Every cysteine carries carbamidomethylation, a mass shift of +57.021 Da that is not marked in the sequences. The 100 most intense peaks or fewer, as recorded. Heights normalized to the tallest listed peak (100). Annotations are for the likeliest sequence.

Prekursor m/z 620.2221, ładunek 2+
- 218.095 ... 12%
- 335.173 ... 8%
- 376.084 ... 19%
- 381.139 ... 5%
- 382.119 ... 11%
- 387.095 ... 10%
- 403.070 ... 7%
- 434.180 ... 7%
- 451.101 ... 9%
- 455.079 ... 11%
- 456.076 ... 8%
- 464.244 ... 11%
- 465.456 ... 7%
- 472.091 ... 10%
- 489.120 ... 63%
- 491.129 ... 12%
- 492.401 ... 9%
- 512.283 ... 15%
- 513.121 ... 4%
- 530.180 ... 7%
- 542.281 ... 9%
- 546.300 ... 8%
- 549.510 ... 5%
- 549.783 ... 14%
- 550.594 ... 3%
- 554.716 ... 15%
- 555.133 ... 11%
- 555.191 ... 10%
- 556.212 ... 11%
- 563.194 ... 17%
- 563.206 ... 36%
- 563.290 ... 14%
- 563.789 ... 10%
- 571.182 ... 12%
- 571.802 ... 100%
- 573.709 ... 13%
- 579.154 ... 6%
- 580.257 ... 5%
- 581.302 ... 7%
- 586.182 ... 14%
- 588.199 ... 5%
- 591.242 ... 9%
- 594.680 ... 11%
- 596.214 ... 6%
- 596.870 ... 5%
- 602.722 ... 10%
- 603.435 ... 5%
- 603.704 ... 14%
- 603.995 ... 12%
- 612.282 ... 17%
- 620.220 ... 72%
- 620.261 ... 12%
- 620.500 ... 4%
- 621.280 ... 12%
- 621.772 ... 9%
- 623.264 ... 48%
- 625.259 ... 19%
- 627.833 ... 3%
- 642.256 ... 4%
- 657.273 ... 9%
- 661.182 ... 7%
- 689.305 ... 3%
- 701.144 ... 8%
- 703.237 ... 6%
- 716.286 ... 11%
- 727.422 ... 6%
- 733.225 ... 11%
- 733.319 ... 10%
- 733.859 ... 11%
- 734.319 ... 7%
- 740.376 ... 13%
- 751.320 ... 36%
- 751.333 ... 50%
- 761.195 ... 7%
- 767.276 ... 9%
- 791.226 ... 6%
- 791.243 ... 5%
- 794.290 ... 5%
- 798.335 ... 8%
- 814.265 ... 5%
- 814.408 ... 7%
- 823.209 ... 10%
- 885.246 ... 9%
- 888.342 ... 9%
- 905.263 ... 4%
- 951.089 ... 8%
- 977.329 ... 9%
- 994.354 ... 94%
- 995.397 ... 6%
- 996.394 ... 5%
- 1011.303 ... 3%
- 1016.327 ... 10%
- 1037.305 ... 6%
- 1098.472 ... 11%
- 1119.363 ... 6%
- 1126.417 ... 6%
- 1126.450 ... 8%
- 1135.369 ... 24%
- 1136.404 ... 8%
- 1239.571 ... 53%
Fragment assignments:
y3+ +MGK 335.173
y5+ +CQ 623.264
y6+ +Q 751.320
y7+ +Y(ph) 994.354
y8++ +M 563.194
b3+ +NMY(ph) 489.120
b6+ +QCQ 905.263
y7-NH3+ 977.329
b3-NH3+ 472.091
a2+ 218.095
prec++ 620.220
Sequence: NMY(ph)QCQMGK
Reliability: high
Other contenders: nothing close
Precursor mass error: +1.0 ppm
Bonds covered: 5 of 8
Protein's organism: Homo sapiens
Neutral mass: 1238.430 Da
Order taken from the database: C5-Q6, M7-K9

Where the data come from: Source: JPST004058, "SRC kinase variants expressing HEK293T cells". Sample origin: Homo sapiens. The sample: strain: HEK293T; material: cell lysate; extract: TiO2 phosphopeptide enrichment. enzyme=trypsin.